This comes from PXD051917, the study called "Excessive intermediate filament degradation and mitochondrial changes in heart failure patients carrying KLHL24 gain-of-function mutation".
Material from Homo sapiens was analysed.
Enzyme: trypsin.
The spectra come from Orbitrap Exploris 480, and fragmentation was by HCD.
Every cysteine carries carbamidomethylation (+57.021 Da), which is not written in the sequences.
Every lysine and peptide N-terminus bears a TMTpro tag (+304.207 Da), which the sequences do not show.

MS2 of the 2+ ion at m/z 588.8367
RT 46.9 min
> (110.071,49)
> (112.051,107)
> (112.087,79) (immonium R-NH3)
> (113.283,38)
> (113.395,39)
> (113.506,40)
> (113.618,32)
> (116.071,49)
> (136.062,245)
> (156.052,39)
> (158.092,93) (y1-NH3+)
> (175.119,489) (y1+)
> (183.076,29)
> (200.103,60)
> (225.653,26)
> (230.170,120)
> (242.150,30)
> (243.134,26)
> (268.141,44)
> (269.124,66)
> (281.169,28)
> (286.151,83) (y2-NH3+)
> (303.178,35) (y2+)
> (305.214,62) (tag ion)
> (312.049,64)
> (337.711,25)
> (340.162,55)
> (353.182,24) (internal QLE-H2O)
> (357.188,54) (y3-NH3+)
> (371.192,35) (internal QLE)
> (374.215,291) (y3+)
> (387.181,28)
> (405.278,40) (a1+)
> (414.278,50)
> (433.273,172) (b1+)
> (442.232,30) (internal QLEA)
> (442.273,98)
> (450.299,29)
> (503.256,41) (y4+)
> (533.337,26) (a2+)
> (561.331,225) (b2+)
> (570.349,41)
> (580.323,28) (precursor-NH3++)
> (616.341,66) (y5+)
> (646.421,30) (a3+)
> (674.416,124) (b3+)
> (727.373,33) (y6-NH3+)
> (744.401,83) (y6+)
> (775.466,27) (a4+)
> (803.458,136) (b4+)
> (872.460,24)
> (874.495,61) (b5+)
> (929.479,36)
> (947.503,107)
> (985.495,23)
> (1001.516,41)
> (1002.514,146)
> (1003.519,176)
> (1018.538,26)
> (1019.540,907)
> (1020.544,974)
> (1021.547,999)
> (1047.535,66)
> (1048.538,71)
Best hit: QQLEAQR
Reliability: secure
Not ruled out: none
Elemental formula: C43[13C]7H86N14[15N]2O16 | Monoisotopic mass: 1175.6583 Da | Explained intensity: 32% | Protein: Homer protein homolog 3 (HOMER3, Q9NSC5) | Protein positions: 215-221